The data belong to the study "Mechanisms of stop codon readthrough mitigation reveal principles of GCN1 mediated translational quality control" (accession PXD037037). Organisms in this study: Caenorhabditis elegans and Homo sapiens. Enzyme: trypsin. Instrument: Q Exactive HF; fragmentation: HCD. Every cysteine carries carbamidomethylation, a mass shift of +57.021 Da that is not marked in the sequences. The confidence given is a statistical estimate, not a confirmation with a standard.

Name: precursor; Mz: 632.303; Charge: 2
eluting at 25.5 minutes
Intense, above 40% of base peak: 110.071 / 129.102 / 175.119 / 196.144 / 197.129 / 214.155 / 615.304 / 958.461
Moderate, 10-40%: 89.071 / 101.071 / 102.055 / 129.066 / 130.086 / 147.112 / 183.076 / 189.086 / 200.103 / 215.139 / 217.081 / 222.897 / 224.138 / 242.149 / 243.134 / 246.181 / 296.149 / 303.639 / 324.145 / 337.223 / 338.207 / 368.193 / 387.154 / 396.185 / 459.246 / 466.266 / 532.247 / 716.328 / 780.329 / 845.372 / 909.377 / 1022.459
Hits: {"QILETM(+15.99)QNDR": "near certain, 99%"}
Chemical formula: C50H86N16O20S
Source protein: Golgin subfamily A member 2 (GOLGA2, Q08379)
Protein positions: 523-532
Protein's organism: Homo sapiens
Measured neutral mass: 1262.591 Da
Explained peaks: 101.071 [a1]; 102.055 [E immonium]; 175.119 [y1]; 214.155 [a2]; 224.138 [b2-H2O]; 242.149 [b2]; 337.223 [b3-H2O]; 338.207 [b3-NH3]; 466.266 [b4-H2O]; 532.247 [y4]; 716.328 [y6-CH4SO]; 780.329 [y6]; 845.372 [y7-CH4SO]; 909.377 [y7]; 958.461 [y8-CH4SO]; 1022.459 [y8]